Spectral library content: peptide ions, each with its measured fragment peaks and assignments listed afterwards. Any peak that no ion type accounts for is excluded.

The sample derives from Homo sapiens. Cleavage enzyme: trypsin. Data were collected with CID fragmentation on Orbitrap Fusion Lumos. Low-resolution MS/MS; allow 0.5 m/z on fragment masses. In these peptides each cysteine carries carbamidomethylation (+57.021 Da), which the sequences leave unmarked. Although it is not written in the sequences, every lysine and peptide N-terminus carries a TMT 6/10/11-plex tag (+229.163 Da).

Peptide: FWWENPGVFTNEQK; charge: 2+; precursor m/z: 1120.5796
377.3;202 b1
504.3;198 y2
535.3;100 a2
563.3;343 b2
564.3;122 b2 iso1
721.4;99 a3
747.4;149 y4
749.4;292 b3
750.4;172 b3 iso1
848.5;247 y5
849.5;110 y5 iso1
878.5;622 b4
964.5;115 a5
992.5;901 b5
995.5;532 y6
996.6;414 y6 iso1
1094.7;156 y7
1151.6;114 y8
1231.7;153 y9-NH3
1245.7;233 b8
1248.7;999 y9
1362.7;364 y10
1491.8;191 y11
1677.8;120 y12
1865.0;267 b13
1866.0;132 b13 iso1
Confidence in the match: 99%

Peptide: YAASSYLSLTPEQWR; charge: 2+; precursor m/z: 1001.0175
393.2;309 b1
464.3;440 b2
535.3;505 b3
622.4;327 b4
691.3;219 b5-H2O
698.3;200 y5-NH3
709.4;375 b5
715.3;999 y5
816.3;619 y6
854.3;461 b6-H2O
872.3;503 b6
929.6;305 y7
985.5;849 b7
992.2;734 p-H2O++
1016.4;694 y8
1072.5;446 b8
1129.5;671 y9
1167.6;360 b9-H2O
1185.6;285 b9
1286.7;963 b10
1287.5;268 b10 iso1
1292.7;410 y10
1379.6;544 y11
1466.7;541 y12
1512.8;235 b12
1537.8;605 y13
1608.8;849 y14
Confidence in the match: 99%

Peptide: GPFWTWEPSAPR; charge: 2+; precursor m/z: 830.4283
503.3;89 a3
527.3;732 y5
531.3;107 b3
689.4;110 a4
717.3;186 b4
818.4;175 b5
821.5;281 p-H2O++
842.4;95 y7
943.6;243 y8
1004.5;143 b6
1129.7;147 y9
1133.8;999 b7
1373.8;160 y11
1388.6;120 b10
Confidence in the match: 99%

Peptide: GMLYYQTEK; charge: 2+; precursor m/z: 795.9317
287.2;444 b1
376.3;823 y1
418.3;858 b2
531.3;999 b3
606.3;736 y3
694.3;973 b4
717.4;459 y4-NH3
734.4;579 y4
857.4;416 b5
897.5;867 y5
1060.5;537 y6
Confidence in the match: 99%